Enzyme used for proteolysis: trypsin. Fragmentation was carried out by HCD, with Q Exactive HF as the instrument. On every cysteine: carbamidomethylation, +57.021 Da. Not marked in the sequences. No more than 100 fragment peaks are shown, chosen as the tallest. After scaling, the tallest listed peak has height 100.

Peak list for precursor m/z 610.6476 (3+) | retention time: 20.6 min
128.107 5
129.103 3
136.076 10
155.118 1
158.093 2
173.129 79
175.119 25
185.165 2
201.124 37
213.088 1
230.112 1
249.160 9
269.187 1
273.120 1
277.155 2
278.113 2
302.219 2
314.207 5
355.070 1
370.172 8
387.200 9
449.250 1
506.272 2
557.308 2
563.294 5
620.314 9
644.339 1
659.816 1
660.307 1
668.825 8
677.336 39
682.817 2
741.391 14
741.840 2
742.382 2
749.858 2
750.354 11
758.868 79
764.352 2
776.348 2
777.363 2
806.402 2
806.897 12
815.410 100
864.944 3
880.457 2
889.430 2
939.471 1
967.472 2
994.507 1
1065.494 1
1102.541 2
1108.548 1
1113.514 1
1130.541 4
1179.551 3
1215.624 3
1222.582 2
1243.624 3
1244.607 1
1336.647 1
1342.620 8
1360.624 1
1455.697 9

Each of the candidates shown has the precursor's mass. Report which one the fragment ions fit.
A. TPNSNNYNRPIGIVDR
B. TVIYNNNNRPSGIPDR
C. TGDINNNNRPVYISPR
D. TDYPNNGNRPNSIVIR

B, TVIYNNNNRPSGIPDR. Matches (b and y ions) = 2 for A, 15 for B, 2 for C and 2 for D.

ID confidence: 0.99
Ion assignments: 136.076 Imm-Y, 158.093 y1-NH3, 173.129 a2, 175.119 y1, 201.124 b2, 213.088 int PD, 249.160 int IY-CO, 273.120 y2-NH3, 277.155 int IY, 278.113 int YN, 314.207 b3, 370.172 y3-NH3, 387.200 y3, 449.250 y8(2+), 506.272 y9(2+), 557.308 y5, 563.294 y10(2+), 620.314 y11(2+), 644.339 y6, 668.825 y12-NH3(2+), 677.336 y12(2+), 741.391 y7, 749.858 y13-H2O(2+), 750.354 y13-NH3(2+), 758.868 y13(2+), 806.402 y14-H2O(2+), 806.897 y14-NH3(2+), 815.410 y14(2+), 864.944 y15(2+), 880.457 y8-NH3, 994.507 y9-NH3, 1108.548 y10-NH3, 1336.647 y12-NH3